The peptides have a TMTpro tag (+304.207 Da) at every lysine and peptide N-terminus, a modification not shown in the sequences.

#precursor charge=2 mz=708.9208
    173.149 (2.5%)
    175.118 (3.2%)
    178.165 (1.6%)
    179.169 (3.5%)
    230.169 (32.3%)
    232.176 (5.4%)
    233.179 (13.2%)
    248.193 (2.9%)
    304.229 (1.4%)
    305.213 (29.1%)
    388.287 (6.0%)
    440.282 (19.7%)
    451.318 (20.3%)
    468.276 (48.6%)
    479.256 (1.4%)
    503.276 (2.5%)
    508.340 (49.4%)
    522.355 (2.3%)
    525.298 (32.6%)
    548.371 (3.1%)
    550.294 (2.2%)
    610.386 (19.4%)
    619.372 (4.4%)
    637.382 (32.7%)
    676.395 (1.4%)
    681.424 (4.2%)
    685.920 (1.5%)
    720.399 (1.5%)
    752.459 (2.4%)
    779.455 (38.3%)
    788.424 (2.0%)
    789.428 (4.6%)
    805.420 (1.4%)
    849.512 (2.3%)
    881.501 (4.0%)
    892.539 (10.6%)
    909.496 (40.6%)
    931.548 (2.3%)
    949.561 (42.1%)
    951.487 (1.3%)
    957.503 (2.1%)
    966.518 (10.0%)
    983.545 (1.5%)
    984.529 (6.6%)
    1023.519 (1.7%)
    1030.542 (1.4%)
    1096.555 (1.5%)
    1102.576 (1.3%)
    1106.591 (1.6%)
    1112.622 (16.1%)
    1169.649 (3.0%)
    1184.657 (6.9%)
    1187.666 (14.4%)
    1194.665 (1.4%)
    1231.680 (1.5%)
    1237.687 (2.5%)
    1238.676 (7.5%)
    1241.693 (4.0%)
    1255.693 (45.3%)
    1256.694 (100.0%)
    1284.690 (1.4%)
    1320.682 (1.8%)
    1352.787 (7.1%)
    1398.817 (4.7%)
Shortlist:
#1 YGLAAEGK (0.99)
Modifications: only the fixed ones
Monoisotopic mass: 1415.8270 Da
Mass error: +0.1 ppm
Bonds covered: 6 of 7
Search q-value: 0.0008
Protein: Myosin-binding protein C, cardiac-type (Mybpc3, O70468)
Organism: Mus musculus
Observed mass: 1415.827 Da
Order not fixed by the main ion series: none
Peak assignments:
    173.149 (2.5%) = unknown
    175.118 (3.2%) = unknown
    178.165 (1.6%) = unknown
    179.169 (3.5%) = unknown
    230.169 (32.3%) = unknown
    232.176 (5.4%) = unknown
    233.179 (13.2%) = unknown
    248.193 (2.9%) = unknown
    304.229 (1.4%) = unknown
    305.213 (29.1%) = whole tag
    388.287 (6.0%) = unknown
    440.282 (19.7%) = a1
    451.318 (20.3%) = y1
    468.276 (48.6%) = b1
    479.256 (1.4%) = unknown
    503.276 (2.5%) = unknown
    508.340 (49.4%) = y2
    522.355 (2.3%) = unknown
    525.298 (32.6%) = b2
    548.371 (3.1%) = unknown
    550.294 (2.2%) = unknown
    610.386 (19.4%) = a3
    619.372 (4.4%) = y3-18
    637.382 (32.7%) = y3
    676.395 (1.4%) = unknown
    681.424 (4.2%) = unknown
    685.920 (1.5%) = unknown
    720.399 (1.5%) = unknown
    752.459 (2.4%) = unknown
    779.455 (38.3%) = y5
    788.424 (2.0%) = unknown
    789.428 (4.6%) = unknown
    805.420 (1.4%) = unknown
    849.512 (2.3%) = unknown
    881.501 (4.0%) = a6
    892.539 (10.6%) = y6
    909.496 (40.6%) = b6
    931.548 (2.3%) = y7-18
    949.561 (42.1%) = y7
    951.487 (1.3%) = unknown
    957.503 (2.1%) = unknown
    966.518 (10.0%) = b7
    983.545 (1.5%) = unknown
    984.529 (6.6%) = unknown
    1023.519 (1.7%) = unknown
    1030.542 (1.4%) = unknown
    1096.555 (1.5%) = unknown
    1102.576 (1.3%) = unknown
    1106.591 (1.6%) = unknown
    1112.622 (16.1%) = unknown
    1169.649 (3.0%) = unknown
    1184.657 (6.9%) = unknown
    1187.666 (14.4%) = unknown
    1194.665 (1.4%) = unknown
    1231.680 (1.5%) = unknown
    1237.687 (2.5%) = unknown
    1238.676 (7.5%) = unknown
    1241.693 (4.0%) = unknown
    1255.693 (45.3%) = unknown
    1256.694 (100.0%) = unknown
    1284.690 (1.4%) = unknown
    1320.682 (1.8%) = unknown
    1352.787 (7.1%) = unknown
    1398.817 (4.7%) = unknown

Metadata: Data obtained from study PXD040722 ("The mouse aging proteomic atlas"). The analysed material came from Mus musculus. The sample: strain: C57BL/6J; genotype: wild type; mixed in run: ages 6, 15, 24 and 30 months. Protein cleavage by trypsin. Acquired on Orbitrap Fusion Lumos.